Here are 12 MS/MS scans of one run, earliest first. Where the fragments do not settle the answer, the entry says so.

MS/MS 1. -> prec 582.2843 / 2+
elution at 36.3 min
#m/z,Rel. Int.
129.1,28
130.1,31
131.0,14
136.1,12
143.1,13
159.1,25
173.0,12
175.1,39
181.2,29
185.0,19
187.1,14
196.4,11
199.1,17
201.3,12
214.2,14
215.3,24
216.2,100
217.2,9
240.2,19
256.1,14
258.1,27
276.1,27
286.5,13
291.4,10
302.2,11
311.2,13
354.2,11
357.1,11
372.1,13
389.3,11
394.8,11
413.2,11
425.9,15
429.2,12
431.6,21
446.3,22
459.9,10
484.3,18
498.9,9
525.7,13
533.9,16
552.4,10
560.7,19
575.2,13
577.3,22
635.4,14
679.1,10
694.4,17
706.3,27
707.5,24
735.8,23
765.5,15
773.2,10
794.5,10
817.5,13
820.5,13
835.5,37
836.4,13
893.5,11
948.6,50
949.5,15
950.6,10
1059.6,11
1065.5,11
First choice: SQIEEMGIEK
How sure: 0.99
Other candidates: nothing close
Precursor error: +0.0 ppm | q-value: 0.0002 | Observed mass: 1162.554 Da
Matched peaks:
199.1 b2-NH3
216.2 b2
276.1 y2
311.2 b3-H2O
389.3 y3
446.3 y4
577.3 y5
706.3 y6
817.5 y7-H2O
835.5 y7
836.4 y7 M+1
948.6 y8
949.5 y8 M+1
1059.6 y9-NH3

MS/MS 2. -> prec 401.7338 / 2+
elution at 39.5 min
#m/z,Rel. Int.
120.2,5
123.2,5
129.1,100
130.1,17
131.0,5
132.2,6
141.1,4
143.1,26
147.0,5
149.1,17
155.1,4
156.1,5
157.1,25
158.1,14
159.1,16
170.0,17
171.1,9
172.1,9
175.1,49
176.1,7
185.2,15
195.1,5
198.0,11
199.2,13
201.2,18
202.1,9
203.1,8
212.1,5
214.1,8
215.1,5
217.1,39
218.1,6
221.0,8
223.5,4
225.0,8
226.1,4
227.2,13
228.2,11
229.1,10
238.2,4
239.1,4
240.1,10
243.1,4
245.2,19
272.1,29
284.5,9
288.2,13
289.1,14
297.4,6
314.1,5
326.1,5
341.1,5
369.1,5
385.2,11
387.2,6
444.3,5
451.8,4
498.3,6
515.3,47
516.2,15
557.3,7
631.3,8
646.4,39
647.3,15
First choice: GVMLLNR
How sure: 0.90
Other candidates: nothing close
Precursor error: -0.1 ppm | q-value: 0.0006 | Observed mass: 801.453 Da
Matched peaks:
129.1 a2
157.1 b2
175.1 y1
272.1 y2-NH3
288.2 b3
289.1 y2
385.2 y3-NH3
498.3 y4-NH3
515.3 y4
516.2 y4 M+1
646.4 y5
647.3 y5 M+1

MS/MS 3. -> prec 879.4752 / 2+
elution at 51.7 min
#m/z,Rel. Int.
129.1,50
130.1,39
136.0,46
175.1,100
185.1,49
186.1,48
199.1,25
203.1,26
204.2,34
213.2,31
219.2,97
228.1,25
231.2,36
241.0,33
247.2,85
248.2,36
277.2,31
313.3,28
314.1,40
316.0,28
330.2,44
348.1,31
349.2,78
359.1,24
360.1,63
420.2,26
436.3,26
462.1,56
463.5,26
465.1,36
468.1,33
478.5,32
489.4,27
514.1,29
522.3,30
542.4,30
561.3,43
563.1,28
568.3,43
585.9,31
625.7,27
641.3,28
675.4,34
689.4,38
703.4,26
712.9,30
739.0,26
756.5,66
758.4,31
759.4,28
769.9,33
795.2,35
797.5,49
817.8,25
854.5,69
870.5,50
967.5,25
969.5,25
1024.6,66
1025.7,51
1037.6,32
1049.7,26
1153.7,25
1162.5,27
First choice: FVTEEQGLGHVVLTTK
How sure: 0.99
Other candidates: nothing close
Precursor error: -0.1 ppm | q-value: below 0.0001 | Observed mass: 1756.936 Da
Matched peaks:
129.1 y1-H2O
219.2 a2
247.2 b2
248.2 y2
330.2 b3-H2O
348.1 b3
349.2 y3
561.3 y5
641.3 y12++
756.5 y14++
797.5 y7
854.5 y8
870.5 precursor-H2O++
967.5 y9
1024.6 y10
1025.7 y10 M+1

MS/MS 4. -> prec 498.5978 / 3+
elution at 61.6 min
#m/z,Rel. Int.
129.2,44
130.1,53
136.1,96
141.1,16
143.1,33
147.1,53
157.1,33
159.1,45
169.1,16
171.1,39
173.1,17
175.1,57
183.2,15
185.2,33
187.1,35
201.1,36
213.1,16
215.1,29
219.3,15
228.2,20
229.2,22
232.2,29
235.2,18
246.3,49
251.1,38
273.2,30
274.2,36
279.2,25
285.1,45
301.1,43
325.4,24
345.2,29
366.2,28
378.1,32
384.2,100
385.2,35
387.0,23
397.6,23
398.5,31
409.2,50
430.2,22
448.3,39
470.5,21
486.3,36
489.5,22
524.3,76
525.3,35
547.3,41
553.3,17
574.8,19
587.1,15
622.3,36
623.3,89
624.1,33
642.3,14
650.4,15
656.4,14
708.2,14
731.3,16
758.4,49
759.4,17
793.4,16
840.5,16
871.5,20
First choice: VFHYPGGLVDYVK
How sure: 0.99
Other candidates: nothing close
Precursor error: +0.1 ppm | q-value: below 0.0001 | Observed mass: 1492.772 Da
Matched peaks:
136.1 immonium Y
147.1 y1
228.2 y2-H2O
229.2 b2-H2O or y2-NH3
246.3 y2
274.2 b4++
366.2 b3-H2O
384.2 b3
385.2 b3 M+1
397.6 y7++
409.2 y3
524.3 y4
525.3 y4 M+1
547.3 b4
623.3 y5
758.4 b7
759.4 b7 M+1
793.4 y7
871.5 b8

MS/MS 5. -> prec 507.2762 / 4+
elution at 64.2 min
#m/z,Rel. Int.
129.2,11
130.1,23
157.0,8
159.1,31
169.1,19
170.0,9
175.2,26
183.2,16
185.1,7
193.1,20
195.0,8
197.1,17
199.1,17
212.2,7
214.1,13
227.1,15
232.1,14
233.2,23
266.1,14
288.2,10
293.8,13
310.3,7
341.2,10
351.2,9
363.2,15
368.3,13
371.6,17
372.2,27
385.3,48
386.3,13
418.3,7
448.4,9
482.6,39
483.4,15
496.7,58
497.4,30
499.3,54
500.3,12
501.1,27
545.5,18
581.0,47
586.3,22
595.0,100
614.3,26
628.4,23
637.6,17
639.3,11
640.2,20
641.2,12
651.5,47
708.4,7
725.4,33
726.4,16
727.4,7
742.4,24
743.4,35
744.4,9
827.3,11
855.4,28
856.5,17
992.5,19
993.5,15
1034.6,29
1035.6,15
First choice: DRDGGLLAGHPVIPENPLR
How sure: 0.99
Other candidates: nothing close
Precursor error: +0.1 ppm | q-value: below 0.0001 | Observed mass: 2025.076 Da
Matched peaks:
157.0 y1-H2O
175.2 y1
185.1 b3-H2O++
193.1 y3++
288.2 y2
363.2 y6++
368.3 y3-NH3
385.3 y3
386.3 y3 M+1
496.7 b10++
499.3 y4
500.3 y4 M+1
501.1 b5
545.5 b11++
595.0 b12++
614.3 b6
628.4 y5
651.5 b13++
708.4 y6-NH3
725.4 y6
726.4 y6 M+1
727.4 b7
855.4 b9
856.5 b9 M+1
992.5 b10
993.5 b10 M+1
1034.6 y9
1035.6 y9 M+1

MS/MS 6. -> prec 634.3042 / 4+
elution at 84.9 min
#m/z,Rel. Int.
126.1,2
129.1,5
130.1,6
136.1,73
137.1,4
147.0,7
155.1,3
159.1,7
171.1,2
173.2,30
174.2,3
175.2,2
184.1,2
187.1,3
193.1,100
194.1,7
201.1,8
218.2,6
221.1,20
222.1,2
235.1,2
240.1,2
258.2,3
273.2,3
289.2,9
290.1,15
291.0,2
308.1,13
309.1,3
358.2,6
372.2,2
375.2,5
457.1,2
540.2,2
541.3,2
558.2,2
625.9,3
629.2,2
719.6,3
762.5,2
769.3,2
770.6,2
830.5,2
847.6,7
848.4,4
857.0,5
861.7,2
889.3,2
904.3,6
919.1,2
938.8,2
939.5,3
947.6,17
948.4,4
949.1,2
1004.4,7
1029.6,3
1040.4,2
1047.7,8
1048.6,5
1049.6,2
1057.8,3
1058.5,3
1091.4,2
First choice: DRHDGDFETIAGC(+57.02)GHGAPLQKPR
How sure: 0.45
Other candidates: nothing close
Observed mass: 2533.188 Da
Matched peaks:
201.1 y3++
947.6 b18++

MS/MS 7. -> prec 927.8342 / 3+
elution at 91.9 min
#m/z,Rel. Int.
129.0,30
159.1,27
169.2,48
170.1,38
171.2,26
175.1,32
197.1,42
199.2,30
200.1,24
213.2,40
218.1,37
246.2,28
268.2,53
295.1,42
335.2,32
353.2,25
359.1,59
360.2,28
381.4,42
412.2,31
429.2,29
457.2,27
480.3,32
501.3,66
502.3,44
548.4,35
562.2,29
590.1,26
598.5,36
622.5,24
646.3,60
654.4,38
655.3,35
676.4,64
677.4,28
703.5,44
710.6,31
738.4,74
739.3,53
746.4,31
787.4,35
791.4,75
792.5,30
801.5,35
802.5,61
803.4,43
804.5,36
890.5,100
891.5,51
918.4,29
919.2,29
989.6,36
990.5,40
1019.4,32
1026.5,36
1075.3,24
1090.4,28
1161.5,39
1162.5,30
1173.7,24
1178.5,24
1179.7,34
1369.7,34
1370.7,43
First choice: VEKLDSEPGASVSLPVALVVDGANVTSK
How sure: 0.90
Other candidates: nothing close
Precursor error: +0.0 ppm | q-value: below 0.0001 | Observed mass: 2780.481 Da
Matched peaks:
129.0 y1-H2O
335.2 y3
548.4 y5
676.4 y7
677.4 y7 M+1
791.4 y8
792.5 y8 M+1
801.5 b7
890.5 y9
891.5 y9 M+1
989.6 y10
1026.5 b10
1090.4 y23-H2O++ or y23-NH3++
1173.7 y12
1369.7 y14

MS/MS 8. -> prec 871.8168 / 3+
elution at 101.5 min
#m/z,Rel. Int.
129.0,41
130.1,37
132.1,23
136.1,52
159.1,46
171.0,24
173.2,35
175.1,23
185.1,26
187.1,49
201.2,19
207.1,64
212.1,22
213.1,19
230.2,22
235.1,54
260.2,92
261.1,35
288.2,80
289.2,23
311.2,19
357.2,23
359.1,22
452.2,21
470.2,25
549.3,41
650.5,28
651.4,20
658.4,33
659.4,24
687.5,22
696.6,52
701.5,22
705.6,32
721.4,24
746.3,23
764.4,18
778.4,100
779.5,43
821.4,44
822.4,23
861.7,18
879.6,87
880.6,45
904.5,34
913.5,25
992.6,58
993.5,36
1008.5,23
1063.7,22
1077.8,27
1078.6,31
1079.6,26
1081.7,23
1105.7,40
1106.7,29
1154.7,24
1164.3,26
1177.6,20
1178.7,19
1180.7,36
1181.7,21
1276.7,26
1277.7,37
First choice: TATTLPRPDGAVQTVLLTGATGFLGR
How sure: 0.99
Other candidates: nothing close
Precursor error: -0.0 ppm | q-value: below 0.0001 | Observed mass: 2612.429 Da
Matched peaks:
173.2 b2 or y3++
175.1 y1
357.2 b4-H2O
549.3 y5
650.5 y6
705.6 b14++
721.4 y7
778.4 y8
779.5 y8 M+1
821.4 b8-NH3
822.4 b8-NH3 M+1
879.6 y9
880.6 y9 M+1
992.6 y10
993.5 y10 M+1
1063.7 y21++
1081.7 b11
1105.7 y11
1106.7 y11 M+1
1180.7 b12
1181.7 b12 M+1

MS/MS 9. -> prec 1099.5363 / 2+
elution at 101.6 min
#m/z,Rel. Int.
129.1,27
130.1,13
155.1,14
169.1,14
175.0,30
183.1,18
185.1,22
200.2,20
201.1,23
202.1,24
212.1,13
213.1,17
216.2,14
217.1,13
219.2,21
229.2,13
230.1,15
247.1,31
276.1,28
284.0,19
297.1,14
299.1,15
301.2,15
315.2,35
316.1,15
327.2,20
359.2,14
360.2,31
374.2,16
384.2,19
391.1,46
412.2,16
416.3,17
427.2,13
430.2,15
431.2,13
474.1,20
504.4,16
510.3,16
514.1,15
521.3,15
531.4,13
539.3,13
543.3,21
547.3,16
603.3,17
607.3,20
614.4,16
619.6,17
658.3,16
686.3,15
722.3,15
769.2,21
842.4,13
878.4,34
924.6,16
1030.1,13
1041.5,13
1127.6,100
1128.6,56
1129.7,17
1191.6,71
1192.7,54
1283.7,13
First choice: VIM(+15.99)QDFTGVPC(+57.02)IVDLATM(+15.99)R
How sure: 0.90
Other candidates: nothing close
Precursor error: -0.0 ppm | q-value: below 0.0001 | Observed mass: 2197.058 Da
Matched peaks:
175.0 y1
185.1 a2
213.1 b2
360.2 b3
603.3 b5
607.3 y5
722.3 y6
1191.6 y10
1192.7 y10 M+1

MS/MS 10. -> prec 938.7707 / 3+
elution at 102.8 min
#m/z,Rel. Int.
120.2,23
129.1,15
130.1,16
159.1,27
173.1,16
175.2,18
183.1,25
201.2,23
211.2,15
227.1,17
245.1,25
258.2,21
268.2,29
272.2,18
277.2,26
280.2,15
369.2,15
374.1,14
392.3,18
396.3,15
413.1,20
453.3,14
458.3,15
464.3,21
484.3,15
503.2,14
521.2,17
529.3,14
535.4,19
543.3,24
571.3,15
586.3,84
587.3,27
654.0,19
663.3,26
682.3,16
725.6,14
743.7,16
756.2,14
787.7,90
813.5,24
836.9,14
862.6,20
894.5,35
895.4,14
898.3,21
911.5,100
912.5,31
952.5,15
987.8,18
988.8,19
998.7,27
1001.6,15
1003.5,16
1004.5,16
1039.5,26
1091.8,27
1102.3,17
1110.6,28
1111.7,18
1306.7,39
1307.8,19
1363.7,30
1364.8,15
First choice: EDFELWSLAVSAINGC(+57.02)GHC(+57.02)LAAHEK
How sure: 0.90
Other candidates: nothing close
Precursor error: +0.0 ppm | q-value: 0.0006 | Observed mass: 2813.290 Da
Matched peaks:
120.2 immonium F
129.1 y1-H2O
130.1 y1-NH3
159.1 immonium W
227.1 b2-H2O
245.1 b2
258.2 y2-H2O
374.1 b3-H2O
392.3 b3
413.1 y3
484.3 y4
503.2 b4-H2O
521.2 b4
862.6 y16++
898.3 y17++

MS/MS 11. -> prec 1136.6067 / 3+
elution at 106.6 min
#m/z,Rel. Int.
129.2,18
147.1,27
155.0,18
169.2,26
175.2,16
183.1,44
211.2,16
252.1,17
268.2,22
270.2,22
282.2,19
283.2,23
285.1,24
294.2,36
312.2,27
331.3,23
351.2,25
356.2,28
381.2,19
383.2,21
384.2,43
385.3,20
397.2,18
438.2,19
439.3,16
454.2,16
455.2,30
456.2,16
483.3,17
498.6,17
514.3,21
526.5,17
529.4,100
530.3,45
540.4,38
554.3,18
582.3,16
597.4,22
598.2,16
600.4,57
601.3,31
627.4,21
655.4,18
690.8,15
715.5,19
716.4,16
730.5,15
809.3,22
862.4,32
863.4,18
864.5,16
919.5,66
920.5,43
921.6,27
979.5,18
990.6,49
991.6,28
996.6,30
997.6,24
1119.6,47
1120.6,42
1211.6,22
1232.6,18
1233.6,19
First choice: AGVGVVATQNVTNPALGPLTLDSLEAGFDAPTALK
How sure: 0.99
Other candidates: nothing close
Precursor error: -0.0 ppm | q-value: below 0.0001 | Observed mass: 3406.798 Da
Matched peaks:
129.2 b2 or y1-H2O
147.1 y1
285.1 b4
331.3 y3
384.2 b5
483.3 b6
529.4 y5
530.3 y5 M+1
554.3 b7
600.4 y6
627.4 a8
655.4 b8
715.5 y7
862.4 y8
863.4 y8 M+1
919.5 y9
920.5 y9 M+1
990.6 y10
991.6 y10 M+1
996.6 b11
997.6 b11 M+1
1119.6 y11
1120.6 y11 M+1
1211.6 b13
1232.6 y12

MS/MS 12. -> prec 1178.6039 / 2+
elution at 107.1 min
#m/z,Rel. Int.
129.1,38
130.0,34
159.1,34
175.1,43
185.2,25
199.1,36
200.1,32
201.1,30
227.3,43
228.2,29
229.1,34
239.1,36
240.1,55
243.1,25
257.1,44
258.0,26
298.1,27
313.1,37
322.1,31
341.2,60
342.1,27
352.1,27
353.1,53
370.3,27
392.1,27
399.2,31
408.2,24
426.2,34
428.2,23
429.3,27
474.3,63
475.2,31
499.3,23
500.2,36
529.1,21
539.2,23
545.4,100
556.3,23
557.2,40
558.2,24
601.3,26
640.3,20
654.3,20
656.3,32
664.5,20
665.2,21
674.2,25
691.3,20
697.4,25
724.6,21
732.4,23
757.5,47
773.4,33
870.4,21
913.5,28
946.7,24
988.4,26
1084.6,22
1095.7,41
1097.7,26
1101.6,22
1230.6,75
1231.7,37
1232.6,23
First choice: QQIFGYTYEELNLLVAPMAR
How sure: 0.90
Other candidates: nothing close
Precursor error: -0.0 ppm | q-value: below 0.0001 | Observed mass: 2355.193 Da
Matched peaks:
175.1 y1
229.1 a2
239.1 b2-H2O
240.1 b2-NH3
257.1 b2
352.1 b3-H2O
370.3 b3
474.3 y4
499.3 b4-H2O
500.2 b4-NH3
545.4 y5
556.3 b5-H2O
757.5 y7
870.4 y8
1097.7 y10

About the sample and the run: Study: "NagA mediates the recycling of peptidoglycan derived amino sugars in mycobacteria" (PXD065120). The biological material was derived from Mycolicibacterium smegmatis. The enzyme used for digestion was trypsin. The spectra were recorded on Orbitrap Fusion. Fragment m/z values are accurate only to about 0.5.